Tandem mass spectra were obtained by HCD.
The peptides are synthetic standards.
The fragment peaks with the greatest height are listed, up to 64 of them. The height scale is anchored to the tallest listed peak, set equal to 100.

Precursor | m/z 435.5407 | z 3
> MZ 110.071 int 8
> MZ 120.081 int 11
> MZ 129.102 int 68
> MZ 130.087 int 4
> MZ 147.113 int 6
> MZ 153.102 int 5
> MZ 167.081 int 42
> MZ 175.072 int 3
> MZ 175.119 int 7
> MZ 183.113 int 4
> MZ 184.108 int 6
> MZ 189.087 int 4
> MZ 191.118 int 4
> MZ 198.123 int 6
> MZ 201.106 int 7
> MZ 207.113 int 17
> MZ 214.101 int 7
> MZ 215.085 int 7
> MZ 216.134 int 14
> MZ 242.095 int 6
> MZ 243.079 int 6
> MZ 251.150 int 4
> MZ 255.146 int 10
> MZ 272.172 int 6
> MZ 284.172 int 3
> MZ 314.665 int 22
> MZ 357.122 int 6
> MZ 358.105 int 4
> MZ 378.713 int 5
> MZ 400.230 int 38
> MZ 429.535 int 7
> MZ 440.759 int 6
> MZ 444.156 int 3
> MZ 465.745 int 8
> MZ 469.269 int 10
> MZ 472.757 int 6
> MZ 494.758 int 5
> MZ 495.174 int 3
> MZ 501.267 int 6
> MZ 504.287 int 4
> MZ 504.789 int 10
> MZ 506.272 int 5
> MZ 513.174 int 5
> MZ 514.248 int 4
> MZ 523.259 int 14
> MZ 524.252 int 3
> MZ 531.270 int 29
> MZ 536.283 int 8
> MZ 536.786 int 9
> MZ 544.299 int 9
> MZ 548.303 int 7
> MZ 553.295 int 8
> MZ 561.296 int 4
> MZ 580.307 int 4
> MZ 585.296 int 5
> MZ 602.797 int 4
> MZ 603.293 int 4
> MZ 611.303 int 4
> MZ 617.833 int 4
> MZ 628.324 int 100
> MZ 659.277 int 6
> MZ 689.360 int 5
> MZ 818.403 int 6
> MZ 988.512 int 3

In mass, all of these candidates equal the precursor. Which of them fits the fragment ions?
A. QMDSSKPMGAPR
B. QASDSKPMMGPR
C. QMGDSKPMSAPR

Answer: A
Looking at matched b and y ions, we get 9 for A, 2 for B and 3 for C.

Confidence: 99%
Peak identities:
| m/z | ion |
|---|---|
| 175.119 | y1 |
| 272.172 | y2 |
| 400.230 | y4 |
| 531.270 | y5 |
| 628.324 | y6 |
| 314.665 | y6++ |
| 378.713 | y7++ |
| 465.745 | y9++ |
| 523.259 | y10++ |
| 255.146 | y2-NH3 |
| 514.248 | y5-NH3 |
| 611.303 | y6-NH3 |
| 242.095 | b2-H2O |
| 243.079 | b2-NH3 |
| 357.122 | b3-H2O |
| 358.105 | b3-NH3 |
| 444.156 | b4-H2O |
| 659.277 | b6-H2O |
| 429.535 | prec-H2O+++ |
| 175.072 | internal-SS |
| 198.123 | internal-SK-H2O |
| 216.134 | internal-SK |